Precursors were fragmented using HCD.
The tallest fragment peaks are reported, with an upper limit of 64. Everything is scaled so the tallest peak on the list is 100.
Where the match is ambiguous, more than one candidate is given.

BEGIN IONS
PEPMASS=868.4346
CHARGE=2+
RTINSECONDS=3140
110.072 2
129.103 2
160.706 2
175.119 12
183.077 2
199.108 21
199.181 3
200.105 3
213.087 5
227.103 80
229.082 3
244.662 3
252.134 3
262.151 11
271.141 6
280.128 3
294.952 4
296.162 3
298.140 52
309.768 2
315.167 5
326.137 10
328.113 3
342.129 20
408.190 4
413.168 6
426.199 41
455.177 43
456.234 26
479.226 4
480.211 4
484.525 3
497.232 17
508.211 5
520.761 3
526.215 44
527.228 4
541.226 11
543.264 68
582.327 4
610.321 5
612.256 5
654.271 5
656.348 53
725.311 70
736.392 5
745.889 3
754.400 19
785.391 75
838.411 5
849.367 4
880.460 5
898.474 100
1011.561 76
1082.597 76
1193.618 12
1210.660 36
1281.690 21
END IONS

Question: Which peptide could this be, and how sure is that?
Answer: (ac)-ADPEAQALLEISGHSR (99%)

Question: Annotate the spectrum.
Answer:
175.119	y1
262.151	y2
456.234	y4
543.264	y5
656.348	y6
785.391	y7
898.474	y8
1011.561	y9
1082.597	y10
1210.660	y11
1281.690	y12
754.400	y14(2+)
229.082	b2
326.137	b3
455.177	b4
526.215	b5
654.271	b6
725.311	b7
1193.618	b11
880.460	y8-H2O
745.889	y14-NH3(2+)
298.140	a3
199.108	internal-PE-CO
200.105	internal-AQ
213.087	internal-DP
227.103	internal-PE
271.141	internal-AQA
342.129	internal-DPE
413.168	internal-DPEA
426.199	internal-PEAQ
497.232	internal-PEAQA
610.321	internal-PEAQAL
110.072	imm H

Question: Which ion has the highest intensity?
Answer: The ion y8 gives the peak at m/z 898.474; it corresponds to the last 8 residues (LEISGHSR), charge 1+.

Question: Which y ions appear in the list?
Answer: y1, y2, y4, y5, y6, y7, y8, y9, y10, y11, y12 and y14.